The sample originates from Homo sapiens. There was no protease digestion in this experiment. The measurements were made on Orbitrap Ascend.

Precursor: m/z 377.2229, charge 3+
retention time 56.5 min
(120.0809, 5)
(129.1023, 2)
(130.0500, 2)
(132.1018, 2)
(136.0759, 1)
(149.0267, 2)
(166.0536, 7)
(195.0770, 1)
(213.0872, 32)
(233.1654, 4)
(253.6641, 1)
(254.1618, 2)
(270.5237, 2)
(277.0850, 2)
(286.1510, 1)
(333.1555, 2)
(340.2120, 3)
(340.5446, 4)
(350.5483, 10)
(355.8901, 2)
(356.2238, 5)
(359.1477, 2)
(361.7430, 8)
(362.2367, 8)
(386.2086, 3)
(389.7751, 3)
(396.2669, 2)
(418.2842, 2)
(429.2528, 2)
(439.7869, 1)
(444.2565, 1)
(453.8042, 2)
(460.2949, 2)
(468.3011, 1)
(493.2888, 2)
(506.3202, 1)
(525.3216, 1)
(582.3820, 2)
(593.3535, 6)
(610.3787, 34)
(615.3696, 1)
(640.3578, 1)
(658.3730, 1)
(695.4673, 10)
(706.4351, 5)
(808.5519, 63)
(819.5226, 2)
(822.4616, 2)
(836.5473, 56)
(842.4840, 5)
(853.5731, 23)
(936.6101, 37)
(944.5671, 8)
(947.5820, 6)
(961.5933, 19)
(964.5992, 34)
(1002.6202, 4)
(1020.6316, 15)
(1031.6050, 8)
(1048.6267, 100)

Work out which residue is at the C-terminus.
M, that is, methionine.

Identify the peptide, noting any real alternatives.
SPRLRLLQM(+15.99), probability 98%

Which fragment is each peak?
y1 at 166.0536, b5 at 610.3787, b6++ at 362.2367, b7 at 836.5473, b8 at 964.5992, y2-NH3 at 277.0850, b5-NH3 at 593.3535, b6-NH3 at 706.4351, b7-NH3 at 819.5226, b8-NH3 at 947.5820, a5 at 582.3820, a7 at 808.5519, a8 at 936.6101, p-CH4SO+++ at 355.8901

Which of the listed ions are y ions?
y1.

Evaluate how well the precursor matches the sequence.
Theoretical m/z 377.2219; mass error +2.8 ppm.